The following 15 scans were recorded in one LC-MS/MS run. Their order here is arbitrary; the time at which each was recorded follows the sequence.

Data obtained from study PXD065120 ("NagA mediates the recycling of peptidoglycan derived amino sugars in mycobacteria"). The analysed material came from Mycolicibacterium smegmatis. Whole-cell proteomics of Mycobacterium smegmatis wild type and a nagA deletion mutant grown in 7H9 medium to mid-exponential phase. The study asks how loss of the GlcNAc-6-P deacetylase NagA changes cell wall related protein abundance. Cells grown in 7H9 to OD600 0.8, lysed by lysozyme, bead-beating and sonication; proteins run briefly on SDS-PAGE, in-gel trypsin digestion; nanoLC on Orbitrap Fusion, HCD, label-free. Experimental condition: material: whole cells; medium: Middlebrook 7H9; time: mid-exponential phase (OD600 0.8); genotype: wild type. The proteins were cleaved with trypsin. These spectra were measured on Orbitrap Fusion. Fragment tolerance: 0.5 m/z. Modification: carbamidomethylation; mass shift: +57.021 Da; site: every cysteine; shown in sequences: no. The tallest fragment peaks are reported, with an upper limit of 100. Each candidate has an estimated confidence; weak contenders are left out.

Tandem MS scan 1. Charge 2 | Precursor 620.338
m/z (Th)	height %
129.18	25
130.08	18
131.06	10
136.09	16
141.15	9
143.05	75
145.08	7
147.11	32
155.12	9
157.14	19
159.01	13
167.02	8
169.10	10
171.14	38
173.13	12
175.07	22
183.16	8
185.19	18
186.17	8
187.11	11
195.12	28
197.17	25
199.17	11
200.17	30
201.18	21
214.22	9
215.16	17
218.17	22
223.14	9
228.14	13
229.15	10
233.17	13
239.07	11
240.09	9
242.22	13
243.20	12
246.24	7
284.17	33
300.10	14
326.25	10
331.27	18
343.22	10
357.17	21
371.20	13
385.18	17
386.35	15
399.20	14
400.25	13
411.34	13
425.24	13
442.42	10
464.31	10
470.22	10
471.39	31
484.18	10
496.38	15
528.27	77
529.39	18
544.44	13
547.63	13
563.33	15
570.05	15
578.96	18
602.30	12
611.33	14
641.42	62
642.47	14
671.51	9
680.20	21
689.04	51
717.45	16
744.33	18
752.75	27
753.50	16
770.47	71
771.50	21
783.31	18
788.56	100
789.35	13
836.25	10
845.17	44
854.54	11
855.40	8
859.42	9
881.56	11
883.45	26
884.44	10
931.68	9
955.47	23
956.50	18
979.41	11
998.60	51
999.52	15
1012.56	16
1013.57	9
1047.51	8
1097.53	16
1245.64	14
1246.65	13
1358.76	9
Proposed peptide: AAVDIELGPQAR (99%)
Ion assignments:
ion	m/z
b2	143.05
y1-H2O	157.14
y1	175.07
a3	214.22
y2-H2O	228.14
b3	242.22
y2	246.24
b4	357.17
y8²⁺	442.42
b5	470.22
y4	471.39
y5	528.27
y5 M+1	529.39
precursor-H2O²⁺	611.33
y6	641.42
y6 M+1	642.47
y7	770.47
y7 M+1	771.50
y8	883.45
y8 M+1	884.44
y9	998.60
y9 M+1	999.52
b11-H2O	1047.51
y10	1097.53
Eluted at 50.8 min

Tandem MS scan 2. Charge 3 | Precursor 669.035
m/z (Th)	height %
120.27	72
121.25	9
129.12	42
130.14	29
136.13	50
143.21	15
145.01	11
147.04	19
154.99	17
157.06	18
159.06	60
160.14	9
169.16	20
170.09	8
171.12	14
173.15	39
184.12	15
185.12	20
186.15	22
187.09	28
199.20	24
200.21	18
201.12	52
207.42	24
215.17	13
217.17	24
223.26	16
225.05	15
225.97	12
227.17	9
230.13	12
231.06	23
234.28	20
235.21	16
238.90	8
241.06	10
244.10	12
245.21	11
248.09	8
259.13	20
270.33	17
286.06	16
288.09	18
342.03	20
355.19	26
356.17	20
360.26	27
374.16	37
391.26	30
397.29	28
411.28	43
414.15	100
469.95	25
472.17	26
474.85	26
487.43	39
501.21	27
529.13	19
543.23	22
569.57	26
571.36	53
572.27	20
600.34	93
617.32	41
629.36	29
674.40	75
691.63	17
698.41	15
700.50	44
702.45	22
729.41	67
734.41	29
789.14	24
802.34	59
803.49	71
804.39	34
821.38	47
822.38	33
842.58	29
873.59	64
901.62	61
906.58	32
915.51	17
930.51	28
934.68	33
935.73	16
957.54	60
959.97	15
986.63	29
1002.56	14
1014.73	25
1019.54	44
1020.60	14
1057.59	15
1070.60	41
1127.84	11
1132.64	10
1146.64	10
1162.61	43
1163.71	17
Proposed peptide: KAGMGAIAFTALAQGLLTDR (99%)
Ion assignments:
ion	m/z
immonium F	120.27
b3²⁺	129.12
b5²⁺	223.26
y3	391.26
b10²⁺	474.85
y5	617.32
b7	629.36
y6	674.40
b8	700.50
y7	802.34
y8	873.59
y9	986.63
b11	1019.54
b11 M+1	1020.60
y10	1057.59
b12	1132.64
Eluted at 101.1 min

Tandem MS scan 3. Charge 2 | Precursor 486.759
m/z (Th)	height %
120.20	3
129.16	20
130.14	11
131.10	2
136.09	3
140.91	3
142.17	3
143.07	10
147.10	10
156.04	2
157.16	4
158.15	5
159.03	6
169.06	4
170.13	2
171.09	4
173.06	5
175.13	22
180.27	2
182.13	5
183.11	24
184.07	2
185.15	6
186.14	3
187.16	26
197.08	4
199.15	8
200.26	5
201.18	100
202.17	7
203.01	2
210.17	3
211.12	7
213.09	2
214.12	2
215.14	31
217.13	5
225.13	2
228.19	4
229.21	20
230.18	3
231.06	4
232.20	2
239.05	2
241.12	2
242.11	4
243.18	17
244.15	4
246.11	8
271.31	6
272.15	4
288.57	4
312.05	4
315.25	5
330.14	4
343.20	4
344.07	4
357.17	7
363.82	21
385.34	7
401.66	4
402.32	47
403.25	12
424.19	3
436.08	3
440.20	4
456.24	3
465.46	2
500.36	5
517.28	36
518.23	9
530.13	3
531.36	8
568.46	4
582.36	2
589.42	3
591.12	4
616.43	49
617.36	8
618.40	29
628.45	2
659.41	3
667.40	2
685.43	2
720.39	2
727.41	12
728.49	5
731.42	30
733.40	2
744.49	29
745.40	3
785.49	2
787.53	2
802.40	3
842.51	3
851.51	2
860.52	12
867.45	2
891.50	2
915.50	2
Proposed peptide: DLQVDGGLR (99%)
Ion assignments:
ion	m/z
y1-H2O	157.16
y1-NH3	158.15
y1	175.13
a2	201.18
b2-H2O	211.12
b2	229.21
b3	357.17
y7-H2O²⁺	363.82
y4-NH3	385.34
y4	402.32
y4 M+1	403.25
b4	456.24
y5-NH3	500.36
y5	517.28
y5 M+1	518.23
y6	616.43
y6 M+1	617.36
b6	628.45
b7-H2O	667.40
b7	685.43
y7-NH3	727.41
y7-NH3 M+1	728.49
y7	744.49
y7 M+1	745.40
Eluted at 41.2 min

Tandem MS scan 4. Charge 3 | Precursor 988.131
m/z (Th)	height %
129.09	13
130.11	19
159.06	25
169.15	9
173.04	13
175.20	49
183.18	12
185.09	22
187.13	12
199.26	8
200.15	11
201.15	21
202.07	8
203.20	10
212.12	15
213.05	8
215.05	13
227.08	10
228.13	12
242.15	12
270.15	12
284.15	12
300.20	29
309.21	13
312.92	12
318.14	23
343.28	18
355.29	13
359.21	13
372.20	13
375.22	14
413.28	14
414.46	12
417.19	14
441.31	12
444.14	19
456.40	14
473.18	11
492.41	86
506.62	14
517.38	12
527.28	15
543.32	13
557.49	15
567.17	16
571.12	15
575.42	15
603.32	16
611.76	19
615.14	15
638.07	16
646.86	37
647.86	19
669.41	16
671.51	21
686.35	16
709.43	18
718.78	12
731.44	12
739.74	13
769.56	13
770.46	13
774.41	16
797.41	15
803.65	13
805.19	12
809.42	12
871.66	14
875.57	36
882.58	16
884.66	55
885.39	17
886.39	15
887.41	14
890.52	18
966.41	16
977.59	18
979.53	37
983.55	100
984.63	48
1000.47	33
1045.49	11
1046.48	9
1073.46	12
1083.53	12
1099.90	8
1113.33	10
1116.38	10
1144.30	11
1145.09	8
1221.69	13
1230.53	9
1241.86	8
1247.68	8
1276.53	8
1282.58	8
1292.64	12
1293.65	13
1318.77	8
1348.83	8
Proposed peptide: NPMFGHIHTDAAWSSDLVPPADELADR (99%)
Ion assignments:
ion	m/z
immonium W	159.06
y1	175.20
b2	212.12
y9²⁺	492.41
y5	603.32
b12²⁺	646.86
b7	797.41
y16²⁺	871.66
b16-H2O²⁺	875.57
b16²⁺	884.66
y9	983.55
y9 M+1	984.63
y20²⁺	1083.53
b11	1221.69
Eluted at 80.7 min

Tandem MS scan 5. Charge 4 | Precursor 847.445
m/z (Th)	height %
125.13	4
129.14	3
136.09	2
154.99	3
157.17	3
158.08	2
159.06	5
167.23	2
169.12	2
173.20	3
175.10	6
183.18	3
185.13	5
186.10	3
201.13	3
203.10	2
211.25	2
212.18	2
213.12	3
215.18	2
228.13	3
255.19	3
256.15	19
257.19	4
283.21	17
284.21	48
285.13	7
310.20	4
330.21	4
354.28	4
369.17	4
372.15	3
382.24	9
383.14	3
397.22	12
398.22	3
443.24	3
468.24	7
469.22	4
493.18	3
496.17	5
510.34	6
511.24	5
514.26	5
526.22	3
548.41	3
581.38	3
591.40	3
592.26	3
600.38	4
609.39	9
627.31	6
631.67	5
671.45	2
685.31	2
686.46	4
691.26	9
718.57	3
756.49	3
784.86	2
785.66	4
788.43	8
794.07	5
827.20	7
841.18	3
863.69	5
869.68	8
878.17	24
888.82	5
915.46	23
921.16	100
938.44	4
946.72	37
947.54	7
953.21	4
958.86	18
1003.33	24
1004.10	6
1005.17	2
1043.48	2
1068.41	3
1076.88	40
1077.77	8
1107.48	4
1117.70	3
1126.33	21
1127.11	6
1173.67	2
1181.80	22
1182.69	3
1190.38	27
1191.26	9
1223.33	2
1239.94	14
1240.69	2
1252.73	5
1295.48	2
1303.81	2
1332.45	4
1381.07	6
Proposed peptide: ETPWLPGQVQVFIHGEAQAVMHNLRPYIR (99%)
Ion assignments:
ion	m/z
immonium Y	136.09
immonium W	159.06
y1	175.10
a2	203.10
b2-H2O	213.12
b4-H2O	496.17
b4	514.26
y4	548.41
b5-H2O	609.39
b5	627.31
y5-H2O	686.46
y15²⁺	878.17
y24³⁺	921.16
y16²⁺	946.72
y25³⁺	958.86
y17²⁺	1003.33
y18²⁺	1076.88
y19²⁺	1126.33
y20²⁺	1190.38
y21²⁺	1239.94
y22²⁺	1303.81
y23²⁺	1332.45
Eluted at 104.2 min

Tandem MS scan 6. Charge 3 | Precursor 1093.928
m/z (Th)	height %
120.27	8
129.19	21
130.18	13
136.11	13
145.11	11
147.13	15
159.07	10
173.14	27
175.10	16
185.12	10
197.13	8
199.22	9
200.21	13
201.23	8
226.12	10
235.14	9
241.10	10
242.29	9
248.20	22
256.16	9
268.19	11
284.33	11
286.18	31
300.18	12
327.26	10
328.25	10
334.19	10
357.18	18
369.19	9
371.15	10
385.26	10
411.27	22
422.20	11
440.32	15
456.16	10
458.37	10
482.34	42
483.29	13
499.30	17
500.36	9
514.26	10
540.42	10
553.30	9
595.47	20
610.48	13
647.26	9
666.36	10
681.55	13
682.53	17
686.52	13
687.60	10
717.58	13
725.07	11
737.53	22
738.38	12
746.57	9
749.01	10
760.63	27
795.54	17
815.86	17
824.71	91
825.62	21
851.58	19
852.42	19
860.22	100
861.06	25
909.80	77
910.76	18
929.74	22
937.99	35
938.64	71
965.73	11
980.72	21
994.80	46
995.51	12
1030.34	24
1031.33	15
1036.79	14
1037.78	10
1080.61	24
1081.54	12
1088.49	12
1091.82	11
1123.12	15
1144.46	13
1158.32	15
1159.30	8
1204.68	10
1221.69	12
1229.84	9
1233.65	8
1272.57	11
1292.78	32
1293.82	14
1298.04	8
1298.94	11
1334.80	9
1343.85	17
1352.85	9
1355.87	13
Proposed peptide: TALATLDHTRPTIGAQAVGIAQGALDAAIAYTK (99%)
Ion assignments:
ion	m/z
y1-H2O	129.19
immonium Y	136.11
a2	145.11
y1	147.13
b2	173.14
y2	248.20
b3-H2O	268.19
b3	286.18
b4	357.18
y3	411.27
b5-H2O	440.32
b5	458.37
y4	482.34
y4 M+1	483.29
y5	595.47
y6	666.36
b14²⁺	725.07
y7	737.53
y7 M+1	738.38
b15²⁺	760.63
b16²⁺	824.71
b17²⁺	860.22
b18²⁺	909.80
b19²⁺	937.99
b20²⁺	994.80
b21²⁺	1030.34
b10	1080.61
b10 M+1	1081.54
b24²⁺	1158.32
y12-NH3	1204.68
y12	1221.69
y13	1292.78
y13 M+1	1293.82
y26²⁺	1298.04
Eluted at 102.9 min

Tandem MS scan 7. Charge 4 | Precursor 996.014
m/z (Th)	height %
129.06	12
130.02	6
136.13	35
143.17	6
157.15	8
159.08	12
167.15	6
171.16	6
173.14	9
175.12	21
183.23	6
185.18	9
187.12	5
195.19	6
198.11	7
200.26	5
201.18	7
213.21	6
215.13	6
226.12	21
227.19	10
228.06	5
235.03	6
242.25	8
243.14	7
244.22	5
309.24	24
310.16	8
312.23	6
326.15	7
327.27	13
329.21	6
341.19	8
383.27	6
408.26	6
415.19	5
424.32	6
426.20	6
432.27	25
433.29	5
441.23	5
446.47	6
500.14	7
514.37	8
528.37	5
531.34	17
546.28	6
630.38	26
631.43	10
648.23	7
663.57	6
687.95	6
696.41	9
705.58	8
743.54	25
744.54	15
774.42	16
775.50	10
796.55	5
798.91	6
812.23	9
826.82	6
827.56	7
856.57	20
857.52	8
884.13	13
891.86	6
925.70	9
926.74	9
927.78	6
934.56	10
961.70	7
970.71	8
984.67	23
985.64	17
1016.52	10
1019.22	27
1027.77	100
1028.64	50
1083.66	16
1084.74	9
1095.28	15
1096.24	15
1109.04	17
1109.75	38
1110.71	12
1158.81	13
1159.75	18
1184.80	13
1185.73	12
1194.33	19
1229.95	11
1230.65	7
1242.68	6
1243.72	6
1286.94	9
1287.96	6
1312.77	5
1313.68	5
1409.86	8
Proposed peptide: RYPELDLELITDHGNTADYVAANPQTVQLIVVGAER (99%)
Ion assignments:
ion	m/z
a1	129.06
immonium Y	136.13
y1-H2O	157.15
y1	175.12
y4-NH3	415.19
y4	432.27
y4 M+1	433.29
y5-NH3	514.37
b4-H2O	528.37
y5	531.34
b4	546.28
y6	630.38
y13²⁺	705.58
y7	743.54
y7 M+1	744.54
b6	774.42
b6 M+1	775.50
y8	856.57
y8 M+1	857.52
b15²⁺	884.13
b16²⁺	934.56
y9	984.67
y9 M+1	985.64
b8	1016.52
b18²⁺	1027.77
y10	1083.66
y10 M+1	1084.74
b19²⁺	1109.04
b20²⁺	1158.81
y11	1184.80
y11 M+1	1185.73
b21²⁺	1194.33
b22²⁺	1229.95
b10	1242.68
b10 M+1	1243.72
b23²⁺	1286.94
y12	1312.77
y12 M+1	1313.68
y13	1409.86
Eluted at 102.8 min

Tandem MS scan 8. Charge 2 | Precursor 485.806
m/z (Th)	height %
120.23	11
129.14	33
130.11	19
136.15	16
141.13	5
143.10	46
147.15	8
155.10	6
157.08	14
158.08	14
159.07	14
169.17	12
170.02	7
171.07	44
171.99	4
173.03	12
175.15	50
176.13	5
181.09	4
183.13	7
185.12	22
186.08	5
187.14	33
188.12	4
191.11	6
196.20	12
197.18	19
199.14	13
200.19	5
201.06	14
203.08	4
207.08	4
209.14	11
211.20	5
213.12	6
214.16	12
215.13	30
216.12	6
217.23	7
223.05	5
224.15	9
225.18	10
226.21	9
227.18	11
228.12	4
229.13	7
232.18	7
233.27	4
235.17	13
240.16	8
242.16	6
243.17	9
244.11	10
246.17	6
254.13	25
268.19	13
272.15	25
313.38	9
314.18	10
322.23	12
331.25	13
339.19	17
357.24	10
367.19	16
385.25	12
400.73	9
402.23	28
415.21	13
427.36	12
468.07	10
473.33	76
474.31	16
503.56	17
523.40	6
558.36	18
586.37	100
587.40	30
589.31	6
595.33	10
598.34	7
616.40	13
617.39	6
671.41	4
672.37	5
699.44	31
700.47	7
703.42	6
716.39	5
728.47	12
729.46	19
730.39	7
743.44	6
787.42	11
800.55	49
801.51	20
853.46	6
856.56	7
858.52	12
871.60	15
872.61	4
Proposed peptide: VATLLAAGVR (99%)
Ion assignments:
ion	m/z
a2	143.10
y1-H2O	157.08
b2	171.07
y1	175.15
a3	244.11
b3-H2O	254.13
b3	272.15
y3-NH3	314.18
y3	331.25
a4	357.24
b4-H2O	367.19
b4	385.25
y8²⁺	400.73
y4	402.23
y5	473.33
y5 M+1	474.31
y6	586.37
y6 M+1	587.40
y7	699.44
y7 M+1	700.47
y8	800.55
y8 M+1	801.51
y9-H2O	853.46
y9	871.60
y9 M+1	872.61
Eluted at 44.3 min

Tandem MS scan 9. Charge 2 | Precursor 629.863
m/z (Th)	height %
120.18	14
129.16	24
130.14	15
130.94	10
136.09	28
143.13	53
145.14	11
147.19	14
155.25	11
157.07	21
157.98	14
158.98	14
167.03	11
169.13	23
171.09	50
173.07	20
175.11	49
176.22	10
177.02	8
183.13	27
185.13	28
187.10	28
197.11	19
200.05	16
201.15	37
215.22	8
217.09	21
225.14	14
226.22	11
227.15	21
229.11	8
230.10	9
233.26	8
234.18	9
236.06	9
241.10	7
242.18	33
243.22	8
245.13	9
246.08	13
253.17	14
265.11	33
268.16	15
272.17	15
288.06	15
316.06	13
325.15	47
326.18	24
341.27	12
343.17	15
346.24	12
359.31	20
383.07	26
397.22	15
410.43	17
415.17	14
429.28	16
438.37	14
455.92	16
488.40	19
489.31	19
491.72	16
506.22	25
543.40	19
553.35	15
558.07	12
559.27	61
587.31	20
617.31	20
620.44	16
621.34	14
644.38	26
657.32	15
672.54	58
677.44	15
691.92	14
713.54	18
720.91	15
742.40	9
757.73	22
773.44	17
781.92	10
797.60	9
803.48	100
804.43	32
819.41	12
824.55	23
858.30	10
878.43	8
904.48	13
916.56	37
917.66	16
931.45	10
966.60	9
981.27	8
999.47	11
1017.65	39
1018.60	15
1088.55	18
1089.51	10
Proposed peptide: GLATIMIAEALR (99%)
Ion assignments:
ion	m/z
a2	143.13
b2	171.09
y1	175.11
b3	242.18
b4-H2O	325.15
y3-H2O	341.27
b4	343.17
y3	359.31
b5-H2O	438.37
y4	488.40
y5	559.27
b6	587.31
y6	672.54
y7	803.48
y7 M+1	804.43
y8	916.56
y8 M+1	917.66
y9	1017.65
y9 M+1	1018.60
y10	1088.55
y10 M+1	1089.51
Eluted at 96.7 min

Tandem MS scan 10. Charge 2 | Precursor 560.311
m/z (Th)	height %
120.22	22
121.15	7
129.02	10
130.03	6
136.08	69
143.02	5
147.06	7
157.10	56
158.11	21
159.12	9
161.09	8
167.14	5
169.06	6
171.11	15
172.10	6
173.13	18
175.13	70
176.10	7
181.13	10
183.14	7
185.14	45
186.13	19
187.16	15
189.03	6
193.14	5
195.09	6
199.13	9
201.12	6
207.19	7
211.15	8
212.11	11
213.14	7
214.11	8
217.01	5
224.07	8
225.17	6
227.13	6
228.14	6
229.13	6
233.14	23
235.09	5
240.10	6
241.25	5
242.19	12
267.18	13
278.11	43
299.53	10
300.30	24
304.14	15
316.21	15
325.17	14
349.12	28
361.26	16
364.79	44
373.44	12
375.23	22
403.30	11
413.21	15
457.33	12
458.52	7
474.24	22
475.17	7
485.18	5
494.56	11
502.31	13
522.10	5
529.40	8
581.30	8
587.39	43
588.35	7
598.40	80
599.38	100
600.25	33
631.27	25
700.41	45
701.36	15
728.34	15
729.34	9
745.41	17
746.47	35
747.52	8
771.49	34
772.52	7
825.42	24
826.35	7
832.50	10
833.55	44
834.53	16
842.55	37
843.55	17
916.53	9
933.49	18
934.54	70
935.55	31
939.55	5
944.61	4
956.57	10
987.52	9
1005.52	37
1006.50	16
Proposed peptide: YNAALLLADR (99%)
Ion assignments:
ion	m/z
y1-H2O	157.10
y1	175.13
b2	278.11
b3	349.12
y3	361.26
y4	474.24
y4 M+1	475.17
y5	587.39
y5 M+1	588.35
y6	700.41
y6 M+1	701.36
y7	771.49
y7 M+1	772.52
y8	842.55
y8 M+1	843.55
y9-NH3	939.55
y9	956.57
Eluted at 60.5 min

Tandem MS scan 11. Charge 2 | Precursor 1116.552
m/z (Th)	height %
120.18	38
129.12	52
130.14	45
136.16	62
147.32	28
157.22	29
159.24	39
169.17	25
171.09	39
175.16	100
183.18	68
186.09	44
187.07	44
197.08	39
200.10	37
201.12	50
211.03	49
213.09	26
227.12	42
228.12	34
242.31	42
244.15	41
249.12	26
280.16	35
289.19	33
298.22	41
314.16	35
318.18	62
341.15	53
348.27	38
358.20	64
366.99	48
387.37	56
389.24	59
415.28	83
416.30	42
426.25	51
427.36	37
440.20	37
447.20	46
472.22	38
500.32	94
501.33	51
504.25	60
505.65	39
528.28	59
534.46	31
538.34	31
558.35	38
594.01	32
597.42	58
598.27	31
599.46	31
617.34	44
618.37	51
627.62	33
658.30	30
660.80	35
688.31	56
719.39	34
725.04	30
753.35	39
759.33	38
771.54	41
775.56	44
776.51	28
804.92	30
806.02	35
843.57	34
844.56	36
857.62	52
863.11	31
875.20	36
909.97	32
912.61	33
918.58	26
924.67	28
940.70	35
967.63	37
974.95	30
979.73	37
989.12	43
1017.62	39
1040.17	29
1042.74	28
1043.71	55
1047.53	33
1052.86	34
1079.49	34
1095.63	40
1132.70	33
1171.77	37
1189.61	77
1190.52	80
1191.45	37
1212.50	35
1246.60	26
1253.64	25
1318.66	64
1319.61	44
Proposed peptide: EAPLM[Oxidation]GIWEGSGNVSALDTLR (99%)
Ion assignments:
ion	m/z
y1-H2O	157.22
y1	175.16
b2	201.12
b3-H2O	280.16
b3	298.22
y3	389.24
y4	504.25
b5	558.35
y5	617.34
y6	688.31
y7	775.56
y7 M+1	776.51
y11	1132.70
y12	1189.61
y13	1318.66
y13 M+1	1319.61
Eluted at 100.0 min

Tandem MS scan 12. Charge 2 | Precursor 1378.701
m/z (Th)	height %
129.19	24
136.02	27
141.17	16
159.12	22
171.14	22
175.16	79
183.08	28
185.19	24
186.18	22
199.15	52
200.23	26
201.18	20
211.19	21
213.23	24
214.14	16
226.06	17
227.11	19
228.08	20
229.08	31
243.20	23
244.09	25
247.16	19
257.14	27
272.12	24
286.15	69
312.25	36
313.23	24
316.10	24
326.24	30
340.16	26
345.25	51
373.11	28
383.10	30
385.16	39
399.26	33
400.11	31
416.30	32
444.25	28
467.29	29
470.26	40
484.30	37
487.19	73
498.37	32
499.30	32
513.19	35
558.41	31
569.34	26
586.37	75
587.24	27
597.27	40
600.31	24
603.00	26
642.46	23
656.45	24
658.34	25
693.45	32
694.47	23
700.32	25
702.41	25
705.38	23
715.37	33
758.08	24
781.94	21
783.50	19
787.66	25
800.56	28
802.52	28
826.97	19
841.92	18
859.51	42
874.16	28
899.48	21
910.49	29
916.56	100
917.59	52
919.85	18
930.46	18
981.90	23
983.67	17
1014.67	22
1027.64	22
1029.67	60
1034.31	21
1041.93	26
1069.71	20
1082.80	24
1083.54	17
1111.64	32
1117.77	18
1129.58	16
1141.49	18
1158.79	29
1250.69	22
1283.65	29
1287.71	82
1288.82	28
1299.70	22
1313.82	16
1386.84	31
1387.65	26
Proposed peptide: VVLGDLNSEATEAAVEELGGSEVAAAVR (99%)
Ion assignments:
ion	m/z
a2	171.14
y1	175.16
b2	199.15
y2-NH3	257.14
b3	312.25
y3	345.25
y4-NH3	399.26
y4	416.30
b5	484.30
y5	487.19
y6-NH3 or a6	569.34
y6	586.37
y6 M+1	587.24
b6	597.27
b7-H2O	693.45
y7	715.37
y8	802.52
y9	859.51
a9 or y10-NH3	899.48
b9-NH3	910.49
y10	916.56
y10 M+1	917.59
y11	1029.67
y13	1287.71
y13 M+1	1288.82
b13	1299.70
y14	1386.84
y14 M+1	1387.65
Eluted at 104.8 min

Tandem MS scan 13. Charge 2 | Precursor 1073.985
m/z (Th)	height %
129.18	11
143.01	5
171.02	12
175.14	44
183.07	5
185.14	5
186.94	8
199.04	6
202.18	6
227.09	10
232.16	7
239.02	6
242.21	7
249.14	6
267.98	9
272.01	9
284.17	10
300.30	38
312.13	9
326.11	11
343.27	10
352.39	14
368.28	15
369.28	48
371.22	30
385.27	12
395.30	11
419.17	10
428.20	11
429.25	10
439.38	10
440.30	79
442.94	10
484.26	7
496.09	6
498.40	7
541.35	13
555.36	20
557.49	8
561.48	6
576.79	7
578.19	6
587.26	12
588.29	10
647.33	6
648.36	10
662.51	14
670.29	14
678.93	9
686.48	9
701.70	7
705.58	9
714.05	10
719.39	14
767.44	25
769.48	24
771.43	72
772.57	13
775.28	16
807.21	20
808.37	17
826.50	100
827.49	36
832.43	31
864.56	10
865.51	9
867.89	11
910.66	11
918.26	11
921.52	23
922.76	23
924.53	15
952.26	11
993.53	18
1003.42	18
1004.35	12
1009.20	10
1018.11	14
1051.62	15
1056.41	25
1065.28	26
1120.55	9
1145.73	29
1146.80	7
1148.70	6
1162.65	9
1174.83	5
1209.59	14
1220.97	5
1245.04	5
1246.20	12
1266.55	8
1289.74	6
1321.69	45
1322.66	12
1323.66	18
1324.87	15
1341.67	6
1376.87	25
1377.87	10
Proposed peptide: IGELAGGPENTDADHDDAPPR (99%)
Ion assignments:
ion	m/z
y1	175.14
b3	300.30
y3	369.28
a4	385.27
b4-H2O	395.30
y4	440.30
b5	484.26
b6	541.35
y5	555.36
y12²⁺	662.51
y6	670.29
y16²⁺	832.43
y17²⁺	867.89
b10-NH3	921.52
y18²⁺	924.53
y9	993.53
precursor-H2O²⁺	1065.28
y11	1209.59
y12	1323.66
Eluted at 33.9 min

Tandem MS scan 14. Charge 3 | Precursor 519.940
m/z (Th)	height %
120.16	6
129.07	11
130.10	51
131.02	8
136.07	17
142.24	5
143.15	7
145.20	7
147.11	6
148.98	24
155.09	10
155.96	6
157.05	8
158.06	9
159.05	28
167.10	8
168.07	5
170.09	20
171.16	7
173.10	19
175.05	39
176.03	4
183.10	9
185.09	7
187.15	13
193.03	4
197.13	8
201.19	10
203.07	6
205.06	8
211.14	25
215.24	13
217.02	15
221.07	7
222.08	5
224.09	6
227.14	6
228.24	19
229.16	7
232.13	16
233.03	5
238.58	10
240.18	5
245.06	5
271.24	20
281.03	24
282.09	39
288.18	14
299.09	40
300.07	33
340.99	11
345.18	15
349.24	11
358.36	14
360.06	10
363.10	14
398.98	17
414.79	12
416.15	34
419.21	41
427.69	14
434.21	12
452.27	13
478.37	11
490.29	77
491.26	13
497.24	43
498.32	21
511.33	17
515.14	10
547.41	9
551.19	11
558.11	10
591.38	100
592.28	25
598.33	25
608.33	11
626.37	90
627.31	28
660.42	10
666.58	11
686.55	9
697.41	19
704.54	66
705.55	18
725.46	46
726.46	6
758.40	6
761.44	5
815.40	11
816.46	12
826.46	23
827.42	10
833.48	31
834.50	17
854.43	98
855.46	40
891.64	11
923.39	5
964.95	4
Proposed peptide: ARPGDEVEITAMIR (99%)
Ion assignments:
ion	m/z
y1-H2O	157.05
y1	175.05
b2-NH3	211.14
b2	228.24
y2-NH3	271.24
y2	288.18
y3	419.21
b8²⁺	427.69
y4	490.29
y4 M+1	491.26
b5	497.24
y5	591.38
y5 M+1	592.28
a6	598.33
b6-H2O or y11-H2O²⁺	608.33
b6	626.37
b6 M+1	627.31
y6	704.54
y6 M+1	705.55
b7	725.46
b7 M+1	726.46
y7-NH3	816.46
y7	833.48
y7 M+1	834.50
b8	854.43
b8 M+1	855.46
Eluted at 54.0 min

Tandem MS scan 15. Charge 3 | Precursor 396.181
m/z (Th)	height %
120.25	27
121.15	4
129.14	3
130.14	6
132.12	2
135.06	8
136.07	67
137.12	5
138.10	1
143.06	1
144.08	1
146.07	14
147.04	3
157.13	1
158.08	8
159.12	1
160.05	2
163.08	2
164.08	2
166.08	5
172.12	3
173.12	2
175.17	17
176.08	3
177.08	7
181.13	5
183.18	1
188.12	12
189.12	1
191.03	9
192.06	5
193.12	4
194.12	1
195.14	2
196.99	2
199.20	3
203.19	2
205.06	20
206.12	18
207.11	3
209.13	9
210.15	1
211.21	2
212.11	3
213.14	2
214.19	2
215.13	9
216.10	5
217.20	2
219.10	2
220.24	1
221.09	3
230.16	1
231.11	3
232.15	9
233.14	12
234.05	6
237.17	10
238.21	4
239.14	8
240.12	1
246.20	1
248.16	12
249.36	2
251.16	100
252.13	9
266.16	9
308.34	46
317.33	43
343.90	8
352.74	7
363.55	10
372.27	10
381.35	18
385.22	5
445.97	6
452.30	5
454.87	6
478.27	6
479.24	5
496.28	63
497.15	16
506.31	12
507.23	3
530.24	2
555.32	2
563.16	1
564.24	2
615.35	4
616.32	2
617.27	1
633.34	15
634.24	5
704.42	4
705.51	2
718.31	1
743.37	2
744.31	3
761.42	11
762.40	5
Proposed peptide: DYFGAHTYGR (99%)
Ion assignments:
ion	m/z
immonium F	120.25
immonium Y	136.07
y1-NH3	158.08
y1	175.17
y2-NH3	215.13
y2	232.15
a2	251.16
y5-H2O²⁺	308.34
y5²⁺	317.33
y6-H2O²⁺	343.90
y6²⁺	352.74
y7-H2O²⁺	372.27
y7²⁺	381.35
y8²⁺	454.87
y4	496.28
y4 M+1	497.15
y5	633.34
y5 M+1	634.24
y6	704.42
y6 M+1	705.51
y7	761.42
y7 M+1	762.40
Eluted at 34.0 min